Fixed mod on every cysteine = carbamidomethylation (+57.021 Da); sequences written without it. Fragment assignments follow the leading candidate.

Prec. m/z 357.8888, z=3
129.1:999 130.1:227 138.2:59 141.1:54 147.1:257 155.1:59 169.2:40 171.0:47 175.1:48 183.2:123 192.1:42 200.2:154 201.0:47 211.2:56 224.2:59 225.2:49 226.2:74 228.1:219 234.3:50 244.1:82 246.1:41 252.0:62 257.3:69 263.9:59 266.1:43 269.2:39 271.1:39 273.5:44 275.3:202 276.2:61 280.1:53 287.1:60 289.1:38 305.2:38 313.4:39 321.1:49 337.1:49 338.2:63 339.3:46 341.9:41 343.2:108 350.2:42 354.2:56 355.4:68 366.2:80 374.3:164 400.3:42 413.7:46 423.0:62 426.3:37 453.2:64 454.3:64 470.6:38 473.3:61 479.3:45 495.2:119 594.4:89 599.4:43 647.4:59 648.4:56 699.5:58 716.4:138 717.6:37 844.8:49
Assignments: 147.1 -> y1, 275.3 -> y2, 374.3 -> y3, 473.3 -> y4, 716.4 -> y6, 479.3 -> y8++, 228.1 -> b2, 599.4 -> b5, 129.1 -> y1-H2O, 211.2 -> b2-NH3, 338.2 -> b3-H2O, 200.2 -> a2, 717.6 -> y6 isotope
Interpretation: NLKNEVVKK - firm
Elemental formula: C47H86N14O14 | Calculated mass: 1070.6448 Da | Intensity explained: 44% | Cleavages seen: 7 of 8 | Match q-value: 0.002 | Neutral mass: 1070.645 Da

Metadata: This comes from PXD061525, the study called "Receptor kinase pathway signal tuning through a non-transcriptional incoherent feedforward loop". Source organism: Arabidopsis thaliana. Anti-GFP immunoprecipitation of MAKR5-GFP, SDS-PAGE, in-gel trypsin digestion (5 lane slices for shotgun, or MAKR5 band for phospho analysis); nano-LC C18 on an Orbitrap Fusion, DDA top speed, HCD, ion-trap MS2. Experimental condition: treatment: mock; material: seedlings; time: 2 h treatment; extract: anti-GFP immunoprecipitate, MAKR5 gel band 60-100 kDa. The protease here was trypsin. Acquired on Orbitrap Fusion. The fragment scans are low resolution (about ±0.5 m/z).